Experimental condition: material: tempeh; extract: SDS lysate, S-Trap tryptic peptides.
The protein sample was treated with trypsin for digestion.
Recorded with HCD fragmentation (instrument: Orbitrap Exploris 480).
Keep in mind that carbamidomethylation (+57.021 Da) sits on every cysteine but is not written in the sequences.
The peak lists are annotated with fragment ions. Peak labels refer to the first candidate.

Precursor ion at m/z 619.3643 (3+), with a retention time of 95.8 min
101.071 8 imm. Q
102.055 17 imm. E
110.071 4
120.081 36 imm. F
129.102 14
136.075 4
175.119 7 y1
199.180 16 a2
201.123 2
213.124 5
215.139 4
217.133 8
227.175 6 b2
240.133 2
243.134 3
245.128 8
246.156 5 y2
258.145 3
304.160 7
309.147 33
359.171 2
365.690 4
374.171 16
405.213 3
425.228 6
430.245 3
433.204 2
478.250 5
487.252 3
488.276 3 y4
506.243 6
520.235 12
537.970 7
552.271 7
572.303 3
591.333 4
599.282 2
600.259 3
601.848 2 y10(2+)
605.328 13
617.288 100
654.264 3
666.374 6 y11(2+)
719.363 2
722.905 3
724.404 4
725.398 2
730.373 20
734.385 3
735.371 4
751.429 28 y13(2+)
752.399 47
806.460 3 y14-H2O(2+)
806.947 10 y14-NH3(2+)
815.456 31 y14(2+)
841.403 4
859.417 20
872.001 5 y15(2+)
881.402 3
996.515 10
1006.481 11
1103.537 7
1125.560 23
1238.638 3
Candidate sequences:
* LLQGIENFRLAILEAR (very strong)
Modified residues: none
Formula: C84H142N24O23
Calculated mass: 1855.0680 Da
Intensity explained: 28%
Bond coverage: 8 of 15
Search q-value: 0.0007
Neutral mass: 1855.071 Da
Looks chimeric with: KESLFFPFELPSEER (3+, m/z 618.98): b2 258.145, y2 304.160, y3 433.204, y4 520.235, b5 605.328, y5 617.288, y6 730.373, b6 752.399, y7 859.417, b8 996.515, y8 1006.481, y9 1103.537, b9 1125.560, b10 1238.638